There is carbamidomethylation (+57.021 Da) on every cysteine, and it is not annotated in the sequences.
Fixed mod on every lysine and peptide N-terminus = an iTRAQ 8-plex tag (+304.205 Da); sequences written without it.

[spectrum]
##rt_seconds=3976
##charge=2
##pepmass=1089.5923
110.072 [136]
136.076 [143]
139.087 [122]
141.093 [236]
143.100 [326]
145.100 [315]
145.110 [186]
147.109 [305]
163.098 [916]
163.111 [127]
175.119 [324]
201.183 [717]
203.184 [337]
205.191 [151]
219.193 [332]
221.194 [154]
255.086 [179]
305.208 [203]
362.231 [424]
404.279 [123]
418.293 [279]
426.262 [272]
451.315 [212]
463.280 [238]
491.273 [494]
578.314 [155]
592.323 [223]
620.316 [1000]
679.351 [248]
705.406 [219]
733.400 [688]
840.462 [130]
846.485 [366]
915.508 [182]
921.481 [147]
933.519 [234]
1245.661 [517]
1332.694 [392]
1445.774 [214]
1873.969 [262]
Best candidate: GEELLSPLNLEQAAYAR [99%]
Calculated monoisotopic mass: 2177.1635 Da | Error: +3.0 ppm | Bonds covered: 9 of 16 | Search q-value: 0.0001 | Taxon: Homo sapiens | Precursor neutral mass: 2177.170 Da
Labelled peaks: imm Y 136.076, y_1 175.119, b_1 362.231, a_2 463.280, b_2 491.273, a_3 592.323, b_3 620.316, y_6 679.351, a_4 705.406, b_4 733.400, b_5 846.485, b_6-H2O 915.508, y_8 921.481, b_6 933.519, y_11 1245.661, y_12 1332.694, y_13 1445.774

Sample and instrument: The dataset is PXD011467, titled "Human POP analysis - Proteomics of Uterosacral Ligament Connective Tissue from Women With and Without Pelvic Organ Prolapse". Taxon: Homo sapiens. Conditions of this sample: material: uterosacral ligament connective tissue. Protease used: trypsin. Acquisition was done on Q Exactive.